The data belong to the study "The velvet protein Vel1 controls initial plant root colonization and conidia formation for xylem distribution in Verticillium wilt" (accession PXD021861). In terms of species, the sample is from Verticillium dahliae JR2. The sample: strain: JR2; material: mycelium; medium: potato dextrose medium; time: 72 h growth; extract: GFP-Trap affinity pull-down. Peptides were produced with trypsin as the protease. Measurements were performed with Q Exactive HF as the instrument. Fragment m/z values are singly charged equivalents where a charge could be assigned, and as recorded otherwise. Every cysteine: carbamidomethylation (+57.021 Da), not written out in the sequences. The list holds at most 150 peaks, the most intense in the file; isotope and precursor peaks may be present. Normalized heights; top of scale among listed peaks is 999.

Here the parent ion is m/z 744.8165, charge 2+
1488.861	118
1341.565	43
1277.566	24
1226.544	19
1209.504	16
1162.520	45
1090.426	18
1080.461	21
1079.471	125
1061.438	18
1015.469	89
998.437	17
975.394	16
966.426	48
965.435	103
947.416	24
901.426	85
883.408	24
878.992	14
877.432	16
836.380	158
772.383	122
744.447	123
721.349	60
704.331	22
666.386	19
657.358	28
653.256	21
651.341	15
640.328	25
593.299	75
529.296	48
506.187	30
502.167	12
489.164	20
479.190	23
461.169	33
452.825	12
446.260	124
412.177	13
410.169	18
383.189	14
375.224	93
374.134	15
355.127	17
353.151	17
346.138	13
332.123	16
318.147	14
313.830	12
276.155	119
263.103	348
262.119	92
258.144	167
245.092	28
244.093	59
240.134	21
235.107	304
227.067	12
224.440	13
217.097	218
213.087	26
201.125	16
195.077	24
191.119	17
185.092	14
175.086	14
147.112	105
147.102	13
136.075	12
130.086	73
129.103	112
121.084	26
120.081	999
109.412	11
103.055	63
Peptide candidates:
1) FDFNEDQM(ox)AVEK (confidence 0.99)
Chemical formula: C64H93N15O24S; Error: -3.6 ppm; Share of listed intensity explained: 75%; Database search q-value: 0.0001; Protein's organism: Verticillium dahliae
Annotation:
120.081	immonium F
263.103	b2
235.107	a2
258.144	y2-H2O
836.380	y7
1079.471	y9
446.260	y4
772.383	y7-CH4SO
276.155	y2
129.103	y1-H2O
147.112	y1
965.435	y8
375.224	y3
262.119	internal FN
1015.469	y9-CH4SO
901.426	y8-CH4SO
593.299	y5
130.086	y1-NH3
721.349	y6
244.093	internal NE
529.296	y5-CH4SO
1341.565	y11
506.187	internal DFNE
657.358	y6-CH4SO
245.092	b2-H2O
121.084	immonium F isotope
947.416	y8-H2O
1277.566	y11-CH4SO
704.331	y6-NH3
653.256	b5
1226.544	y10
410.169	b3
1209.504	y10-NH3
318.147	internal M(ox)AV